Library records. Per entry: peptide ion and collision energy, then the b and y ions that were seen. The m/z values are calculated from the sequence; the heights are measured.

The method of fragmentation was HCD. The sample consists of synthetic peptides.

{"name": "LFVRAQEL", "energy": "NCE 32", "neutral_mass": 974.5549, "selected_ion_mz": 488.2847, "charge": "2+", "mz": [132.102,261.160,358.216,516.329,587.366,616.341,715.425,844.468,862.478], "intensity": [15,10,1,6,4,12,100,20,45], "assignment": ["y1","b2","b6++","b4","b5","y5","b6","b7","y7"]}

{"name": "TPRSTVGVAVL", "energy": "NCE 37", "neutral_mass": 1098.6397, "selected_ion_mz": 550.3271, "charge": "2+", "mz": [132.102,231.170,350.193,355.209,399.727,435.246,543.289,642.357,699.378,798.447,869.484,968.552], "intensity": [8,16,4,2,8,4,2,6,57,54,100,6], "assignment": ["y1","y2","b7++","b3","b8++","b9++","b5","b6","b7","b8","b9","b10"]}

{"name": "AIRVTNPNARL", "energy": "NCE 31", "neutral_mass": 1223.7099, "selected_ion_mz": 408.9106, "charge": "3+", "mz": [132.102,185.128,271.176,285.672,288.203,341.230,359.240,440.298,473.283,520.802,541.346,570.336,577.344,655.389], "intensity": [5,5,8,65,3,21,41,9,86,10,29,93,6,100], "assignment": ["y1","b2","b5++","y5++","y2","b3","y3","b4","y4","y9++","b5","y5","y10++","b6"]}

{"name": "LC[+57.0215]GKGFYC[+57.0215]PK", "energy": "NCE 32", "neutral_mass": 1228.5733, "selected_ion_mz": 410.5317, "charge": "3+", "mz": [147.113,244.166,274.122,404.196,450.226,478.737,558.752,567.260,714.328,771.349,899.444,956.466], "intensity": [17,100,5,32,12,11,51,23,16,75,8,5], "assignment": ["y1","y2","b2","y3","y7++","y8++","y9++","y4","y5","y6","y7","y8"]}

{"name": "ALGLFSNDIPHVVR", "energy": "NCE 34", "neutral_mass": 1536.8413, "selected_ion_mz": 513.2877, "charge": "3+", "mz": [175.119,185.128,242.150,255.661,274.187,304.187,355.234,360.729,373.256,418.243,475.264,510.315,518.780,592.315,607.367,677.367,720.452,835.478,949.521,1036.553,1183.622], "intensity": [8,21,19,4,6,9,1,2,6,1,2,7,9,8,100,2,18,11,12,19,4], "assignment": ["y1","b2","b3","y4++","y2","y5++","b4","y6++","y3","y7++","y8++","y4","y9++","y10++","y5","y12++","y6","y7","y8","y9","y10"]}

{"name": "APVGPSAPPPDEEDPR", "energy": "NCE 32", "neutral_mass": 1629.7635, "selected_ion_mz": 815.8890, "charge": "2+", "mz": [169.097,175.119,268.166,272.172,325.187,477.712,509.272,526.238,580.309,645.284,677.362,857.364,954.416,1051.469,1122.506,1209.538,1306.591,1359.606,1363.612,1462.681], "intensity": [9,5,2,100,7,2,3,8,11,6,2,4,8,46,4,3,6,4,8,4], "assignment": ["b2","y1","b3","y2","b4","y8++","b6","y9++","b7","y5","b8","y7","y8","y9","y10","y11","y12","b14","y13","y14"]}

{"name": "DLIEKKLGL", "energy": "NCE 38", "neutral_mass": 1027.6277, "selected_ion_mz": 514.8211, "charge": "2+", "mz": [132.102,189.123,229.118,302.207,342.202,344.224,400.766,430.302,449.274,457.308,471.245,558.397,687.440,727.435,800.524,840.519,897.540], "intensity": [18,23,100,7,12,9,34,78,2,7,4,76,88,5,32,6,2], "assignment": ["y1","y2","b2","y3","b3","y6++","y7++","y4","b8++","y8++","b4","y5","y6","b6","y7","b7","b8"]}

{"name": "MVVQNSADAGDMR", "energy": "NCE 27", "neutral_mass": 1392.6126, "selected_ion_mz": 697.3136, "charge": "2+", "mz": [175.119,231.116,306.159,330.185,421.186,458.243,478.208,532.725,549.245,572.286,582.259,631.793,659.318,664.272,735.309,822.341,936.384,1064.443,1088.468,1163.511,1262.579], "intensity": [3,75,40,19,3,7,12,11,27,5,17,2,4,26,29,46,100,56,1,50,3], "assignment": ["y1","b2","y2","b3","y3","b4","y4","y10++","y5","b5","y11++","y12++","b6","y6","y7","y8","y9","y10","b11","y11","y12"]}

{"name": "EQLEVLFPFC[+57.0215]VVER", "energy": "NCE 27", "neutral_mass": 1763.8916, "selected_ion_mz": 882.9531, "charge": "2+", "mz": [175.119,258.108,304.162,371.193,403.230,453.729,500.235,502.298,527.263,599.304,662.329,712.388,809.397,859.456,906.450,1053.519,1166.603,1265.671,1394.714,1507.798], "intensity": [3,20,2,11,3,2,13,2,2,15,2,11,3,6,100,66,48,21,13,9], "assignment": ["y1","b2","y2","b3","y3","y7++","b4","y4","y8++","b5","y5","b6","y6","b7","y7","y8","y9","y10","y11","y12"]}